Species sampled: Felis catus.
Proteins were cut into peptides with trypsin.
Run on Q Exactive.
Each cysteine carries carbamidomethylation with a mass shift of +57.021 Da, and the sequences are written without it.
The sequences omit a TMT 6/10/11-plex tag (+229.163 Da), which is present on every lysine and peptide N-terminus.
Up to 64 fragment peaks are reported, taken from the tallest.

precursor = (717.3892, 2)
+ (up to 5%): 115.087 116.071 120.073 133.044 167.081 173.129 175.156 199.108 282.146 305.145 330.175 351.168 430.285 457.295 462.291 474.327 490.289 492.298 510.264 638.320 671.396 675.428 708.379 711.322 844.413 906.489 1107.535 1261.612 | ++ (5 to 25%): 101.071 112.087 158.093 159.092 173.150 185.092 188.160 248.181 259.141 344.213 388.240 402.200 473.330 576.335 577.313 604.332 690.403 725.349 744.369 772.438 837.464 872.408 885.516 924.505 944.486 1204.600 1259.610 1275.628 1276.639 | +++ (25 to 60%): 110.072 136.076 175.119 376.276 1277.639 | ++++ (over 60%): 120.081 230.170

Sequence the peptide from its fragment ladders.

The 2+ precursor ion, m/z 717.3892, has neutral mass 1432.764 Da.

y ladder, starting at 19.018 for water plus a proton, read from the C-terminus:
y1 175.119: +156.101 = R
y? 510.264: +335.145 = a gap that this step does not resolve
y? 744.369: +234.105 = a gap that may be A + Y, or F + S, or H + P (this step gives no order)
y? 944.486: +200.117 = a gap that may be L/I + S, or T + V (this step gives no order)
y? 1107.535: +163.049 = Y
Spacing between the final y ion and MH+: 326.24 = P with the terminal +229.16

The b ions, taken from the N-terminus, build up from a proton (1.007):
b2 490.289: +489.282 = a gap that may be L/I + M(+15.99), or P + Y, after taking off the terminal +229.16 (this step gives no order)
b3 577.313: +87.024 = S
b4 690.403: +113.090 = L/I
b5 837.464: +147.061 = F
b6 924.505: +87.041 = S

Sequence with mass gaps: PYSLFS{335.145}R. L = Leu or Ile.

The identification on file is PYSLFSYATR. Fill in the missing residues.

335.145: YAT, 335.148 by calculation
Peptide mass: 1432.755 Da (calculated).

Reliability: very strong
Marked peaks:
m/z 112.087: R-NH3 immonium
m/z 120.081: F immonium
m/z 136.076: Y immonium
m/z 158.093: y1-NH3
m/z 175.119: y1
m/z 230.170: intact tag
m/z 259.141: y2-NH3
m/z 330.175: y3-NH3
m/z 462.291: a2
m/z 490.289: b2
m/z 510.264: y4
m/z 577.313: b3
m/z 690.403: b4
m/z 708.379: p-H2O(2+)
m/z 744.369: y6
m/z 837.464: b5
m/z 906.489: b6-H2O
m/z 924.505: b6
m/z 944.486: y8
m/z 1107.535: y9